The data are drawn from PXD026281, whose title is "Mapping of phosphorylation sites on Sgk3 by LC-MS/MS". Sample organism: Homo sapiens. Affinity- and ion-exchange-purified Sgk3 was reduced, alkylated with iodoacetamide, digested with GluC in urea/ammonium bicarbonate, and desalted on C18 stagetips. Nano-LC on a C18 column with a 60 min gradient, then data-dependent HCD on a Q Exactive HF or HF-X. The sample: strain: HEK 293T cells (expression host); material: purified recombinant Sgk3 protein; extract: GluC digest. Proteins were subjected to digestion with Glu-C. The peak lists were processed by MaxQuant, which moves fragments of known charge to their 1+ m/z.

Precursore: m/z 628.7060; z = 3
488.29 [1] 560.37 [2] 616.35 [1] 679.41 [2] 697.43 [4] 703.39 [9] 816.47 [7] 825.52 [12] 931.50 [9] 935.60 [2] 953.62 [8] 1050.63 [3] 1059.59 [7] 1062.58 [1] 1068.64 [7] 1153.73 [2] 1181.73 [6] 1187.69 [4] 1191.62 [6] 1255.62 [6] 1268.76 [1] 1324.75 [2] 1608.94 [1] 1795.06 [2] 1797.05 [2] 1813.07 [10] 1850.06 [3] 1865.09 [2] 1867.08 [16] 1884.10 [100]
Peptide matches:
1) FKRKHKKDISQNKRA [firm]
Mods: none
Molecular formula: C82H142N30O21
Calculated monoisotopic mass: 1883.0966 Da
Error: -0.2 ppm
Matched intensity: 81%
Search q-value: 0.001
Neutral mass: 1883.096 Da
Peptide ends: one end was not made by the enzyme
Annotation:
parent	1884.10
b6	825.52
y8	931.50
y6	703.39
b7	953.62
y7	816.47
y9	1059.59
b8	1068.64
b9	1181.73
b5	697.43
y10	1187.69
b8-H2O	1050.63
b4	560.37
b7-H2O	935.60
b5-H2O	679.41
a9	1153.73
b14	1795.06
y11	1324.75
y5	616.35
b10	1268.76
y4	488.29
y13	1608.94